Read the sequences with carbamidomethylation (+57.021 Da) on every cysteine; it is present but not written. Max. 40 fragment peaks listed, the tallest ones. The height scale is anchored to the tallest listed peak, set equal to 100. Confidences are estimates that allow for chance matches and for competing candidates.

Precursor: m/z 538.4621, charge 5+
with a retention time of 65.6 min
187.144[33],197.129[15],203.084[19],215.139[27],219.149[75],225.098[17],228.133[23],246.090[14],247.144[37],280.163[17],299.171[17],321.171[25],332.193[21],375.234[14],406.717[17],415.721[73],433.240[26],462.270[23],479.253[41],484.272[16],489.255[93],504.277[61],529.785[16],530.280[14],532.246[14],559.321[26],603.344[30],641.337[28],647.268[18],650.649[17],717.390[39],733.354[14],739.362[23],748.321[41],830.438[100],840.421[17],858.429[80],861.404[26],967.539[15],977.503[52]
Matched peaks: [(228.133, "b3"), (280.163, "y5(2+)"), (375.234, "y3"), (462.270, "y4"), (484.272, "y9(2+)"), (559.321, "y5"), (717.390, "y7"), (967.539, "y9")]
Possible peptides:
1) GVAM[+15.9949]NPVDHPHGGGNHQHIGTPSTVR (confidence 0.60)
Precursor neutral mass: 2687.274 Da

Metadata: The sample derives from Trichoplax sp. H2. Sample details: material: whole animals. Proteins were proteolysed with trypsin. Instrument = Q Exactive; fragmentation = HCD.